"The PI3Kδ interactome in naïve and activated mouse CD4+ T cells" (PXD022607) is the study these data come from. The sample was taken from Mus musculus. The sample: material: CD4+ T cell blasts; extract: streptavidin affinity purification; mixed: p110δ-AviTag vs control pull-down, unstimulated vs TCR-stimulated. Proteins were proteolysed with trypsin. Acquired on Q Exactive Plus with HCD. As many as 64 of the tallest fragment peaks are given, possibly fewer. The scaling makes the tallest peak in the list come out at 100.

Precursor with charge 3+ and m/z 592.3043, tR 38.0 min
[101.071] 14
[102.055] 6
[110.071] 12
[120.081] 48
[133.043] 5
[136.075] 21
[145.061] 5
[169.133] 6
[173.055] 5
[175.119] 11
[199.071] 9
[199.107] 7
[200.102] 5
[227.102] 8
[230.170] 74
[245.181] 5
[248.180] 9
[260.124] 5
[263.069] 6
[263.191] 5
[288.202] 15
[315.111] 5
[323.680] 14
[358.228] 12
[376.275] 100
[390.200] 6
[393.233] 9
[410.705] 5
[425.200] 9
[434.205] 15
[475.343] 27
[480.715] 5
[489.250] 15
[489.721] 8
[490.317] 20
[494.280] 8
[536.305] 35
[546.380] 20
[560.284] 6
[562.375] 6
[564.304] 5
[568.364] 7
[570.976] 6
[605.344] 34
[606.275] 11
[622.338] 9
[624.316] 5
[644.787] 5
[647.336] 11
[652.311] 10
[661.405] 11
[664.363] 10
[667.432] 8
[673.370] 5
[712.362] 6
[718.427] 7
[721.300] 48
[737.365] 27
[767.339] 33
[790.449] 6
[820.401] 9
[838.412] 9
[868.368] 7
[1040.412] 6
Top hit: (+229.16)-YTQDTM(+15.99)EDAVK(+229.16) (fairly confident, 90%)
PTMs: a TMT 6/10/11-plex tag on the N-terminus, oxidation on M6 and a TMT 6/10/11-plex tag on K11; Monoisotopic mass: 1773.8861 Da; Source protein: von Willebrand factor A domain-containing protein 5A (Vwa5a, Q99KC8); Position in protein: 345-355; Taxon: Mus musculus; Measured neutral mass: 1773.891 Da; Stretches of unproven order: none
Ion assignments:
376.275	y1
475.343	y2
546.380	y3
661.405	y4
790.449	y5
393.233	b1
494.280	b2
622.338	b3
737.365	b4
838.412	b5
820.401	b5-18
101.071	imm. Q
102.055	imm. E
136.075	imm. Y
230.170	intact tag